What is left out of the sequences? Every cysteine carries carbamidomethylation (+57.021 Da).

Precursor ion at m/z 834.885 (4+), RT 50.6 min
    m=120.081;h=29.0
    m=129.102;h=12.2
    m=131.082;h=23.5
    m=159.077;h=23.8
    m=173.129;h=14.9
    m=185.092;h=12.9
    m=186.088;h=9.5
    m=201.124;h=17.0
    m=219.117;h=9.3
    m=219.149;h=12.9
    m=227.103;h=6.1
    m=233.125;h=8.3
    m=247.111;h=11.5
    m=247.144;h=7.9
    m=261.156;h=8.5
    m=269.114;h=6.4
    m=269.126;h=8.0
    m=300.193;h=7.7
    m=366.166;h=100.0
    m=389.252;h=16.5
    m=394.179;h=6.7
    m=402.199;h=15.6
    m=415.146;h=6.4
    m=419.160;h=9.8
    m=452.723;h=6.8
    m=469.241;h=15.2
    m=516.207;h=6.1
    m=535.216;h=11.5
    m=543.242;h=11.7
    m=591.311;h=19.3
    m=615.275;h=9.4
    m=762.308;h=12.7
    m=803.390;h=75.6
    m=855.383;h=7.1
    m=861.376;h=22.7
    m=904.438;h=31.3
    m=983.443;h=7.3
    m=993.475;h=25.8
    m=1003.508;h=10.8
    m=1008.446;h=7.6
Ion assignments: 120.081 imm. F, 129.102 y1-H2O, 131.082 y2²⁺, 159.077 b2, 173.129 VT-CO internal, 186.088 GQ internal, 201.124 VT internal, 219.117 VM[Oxidation]-CO internal, 219.149 VF-CO internal, 227.103 PE internal, 247.111 VM[Oxidation] internal, 247.144 VF internal, 261.156 y2, 389.252 y3, 394.179 M[Oxidation]VF internal, 402.199 y7²⁺, 415.146 PDSD internal, 419.160 GDVM[Oxidation] internal, 452.723 y8²⁺, 516.207 b6, 543.242 PDSDK internal, 591.311 y5, 615.275 b7, 762.308 b8, 803.390 y7, 861.376 b9, 904.438 y8, 993.475 y18²⁺, 1003.508 y9, 1008.446 b10
Peptide call: SAGQGDVM[Oxidation]VFVEDPEGNKEEAQVTPDSDKNK (confidence 0.90)
PTMs: oxidation on M8
Calculated mass: 3335.5100 Da
Explained intensity: 72%
Source protein: Filamin-B (FLNB, O75369)
Taxon: Homo sapiens
Neutral mass: 3335.511 Da
Order not shown by the fragments: S1-A2, G3-D6, V11-D13, P14-Q22, P25-D26, S27-D28, N30-K31

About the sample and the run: The specimen is from Homo sapiens. Sample conditions: clinical group: histologically normal; time: fetal; material: liver; extract: basic reversed-phase peptide fractionation; method: basic reversed-phase fractionation, LTQ Orbitrap Elite; fraction: 10. Fragmented by HCD.